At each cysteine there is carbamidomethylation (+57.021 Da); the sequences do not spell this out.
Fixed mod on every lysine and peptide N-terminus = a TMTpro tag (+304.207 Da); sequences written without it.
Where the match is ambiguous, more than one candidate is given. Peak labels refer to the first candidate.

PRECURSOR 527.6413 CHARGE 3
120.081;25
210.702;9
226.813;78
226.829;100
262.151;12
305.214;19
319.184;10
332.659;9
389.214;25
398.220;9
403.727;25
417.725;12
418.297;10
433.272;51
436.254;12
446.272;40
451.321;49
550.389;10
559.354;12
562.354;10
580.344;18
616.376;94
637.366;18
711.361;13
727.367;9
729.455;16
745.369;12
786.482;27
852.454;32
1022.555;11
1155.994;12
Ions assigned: y2 (262.151) | y4 (446.272) | y5 (559.354) | y6 (616.376) | y7 (729.455) | y8 (786.482) | b1 (433.272) | b2 (580.344) | b3 (637.366) | b6 (852.454) | b8 (1022.555) | Imm-F (120.081) | cleaved tag (305.214)
Sequences that fit: {"QFGGTGLGLALSR": "high"}
Modifications: only the fixed ones | Formula: C64[13C]7H118N18[15N]2O20 | Precursor error: +0.9 ppm | Explained intensity: 48% | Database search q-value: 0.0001 | Protein: histidine kinase (Bd1828, Q6MM20) | Residues: 535-547 | Taxon: Bdellovibrio bacteriovorus | Measured neutral mass: 1579.902 Da

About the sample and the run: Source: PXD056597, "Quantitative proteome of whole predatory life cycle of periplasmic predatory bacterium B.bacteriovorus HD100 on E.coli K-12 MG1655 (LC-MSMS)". Species: Bdellovibrio bacteriovorus HD100. Sample details: strain: HD100 and K-12 MG1655; material: cell pellet; genotype: wild type; medium: Ca/HEPES buffer. The digest was prepared with trypsin. The spectra were recorded on Orbitrap Fusion Lumos.